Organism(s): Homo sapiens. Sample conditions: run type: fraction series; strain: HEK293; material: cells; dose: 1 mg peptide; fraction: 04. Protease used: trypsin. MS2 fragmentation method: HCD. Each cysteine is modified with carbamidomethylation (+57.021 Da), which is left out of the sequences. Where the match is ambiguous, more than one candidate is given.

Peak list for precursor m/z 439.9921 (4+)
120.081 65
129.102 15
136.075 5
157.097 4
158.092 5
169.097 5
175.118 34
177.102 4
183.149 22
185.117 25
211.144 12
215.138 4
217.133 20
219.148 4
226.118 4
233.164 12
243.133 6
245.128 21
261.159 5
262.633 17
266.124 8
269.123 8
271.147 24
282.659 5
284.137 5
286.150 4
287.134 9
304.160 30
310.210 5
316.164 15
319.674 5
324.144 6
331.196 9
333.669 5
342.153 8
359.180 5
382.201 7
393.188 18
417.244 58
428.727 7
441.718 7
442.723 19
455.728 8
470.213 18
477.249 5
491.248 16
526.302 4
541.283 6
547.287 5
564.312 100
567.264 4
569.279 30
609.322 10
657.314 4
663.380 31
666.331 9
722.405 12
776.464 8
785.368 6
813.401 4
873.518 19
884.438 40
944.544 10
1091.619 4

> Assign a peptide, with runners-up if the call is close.
GFHQVPFAPIVFIER
Estimated confidence: 0.99

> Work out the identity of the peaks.
120.08: F immonium, 158.09: y1-NH3, 169.10: AP internal, 175.12: y1, 177.10: a2, 183.15: PI-CO internal, 211.14: PI internal, 215.14: IE-CO internal, 217.13: PF-CO internal, 233.16: FI-CO internal, 243.13: IE internal, 245.13: PF internal, 261.16: FI internal, 266.12: HQ internal, 282.66: y4^2, 286.15: y2-H2O, 287.13: y2-NH3, 304.16: y2, 310.21: PIV internal, 316.16: PFA internal, 324.14: b3-H2O, 333.67: b6^2, 342.15: b3, 417.24: y3, 442.72: b8^2, 470.21: b4, 491.25: b9^2, 526.30: PFAPI internal, 541.28: a5, 547.29: y4-NH3, 564.31: y4, 569.28: b5, 663.38: y5, 666.33: b6, 776.46: y6, 813.40: b7, 873.52: y7, 884.44: b8, 944.54: y8, 1091.62: y9

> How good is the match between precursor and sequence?
That is an error of -3.8 ppm, since the calculated m/z is 439.9938.

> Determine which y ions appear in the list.
y1, y2, y3, y4, y5, y6, y7, y8 and y9.